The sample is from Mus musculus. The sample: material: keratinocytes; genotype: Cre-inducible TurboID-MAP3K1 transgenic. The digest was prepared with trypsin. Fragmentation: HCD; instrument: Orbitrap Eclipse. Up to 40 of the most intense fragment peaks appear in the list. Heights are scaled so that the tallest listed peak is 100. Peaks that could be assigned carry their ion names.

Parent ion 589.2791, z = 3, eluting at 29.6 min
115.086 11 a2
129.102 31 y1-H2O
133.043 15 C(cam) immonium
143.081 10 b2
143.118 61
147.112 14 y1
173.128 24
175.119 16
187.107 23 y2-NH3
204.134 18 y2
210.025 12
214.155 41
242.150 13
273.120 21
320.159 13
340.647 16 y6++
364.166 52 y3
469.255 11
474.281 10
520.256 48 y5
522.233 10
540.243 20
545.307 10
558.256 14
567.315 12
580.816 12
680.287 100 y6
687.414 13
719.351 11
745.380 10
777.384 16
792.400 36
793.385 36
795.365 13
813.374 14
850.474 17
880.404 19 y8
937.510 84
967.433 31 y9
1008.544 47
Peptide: AAPGTAGSSVSSIC(+57.02)GVC(+57.02)GK
Conf.: strong
Chemical formula: C70H120N22O27S2
Monoisotopic mass: 1764.8135 Da
Mass error: +1.1 ppm
Matched intensity: 39%
Bond coverage: 8 of 18
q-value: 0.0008
Protein: MICAL-like protein 2 (Micall2, Q3TN34)
Protein positions: 175-193
Organism: Mus musculus
Neutral mass: 1764.815 Da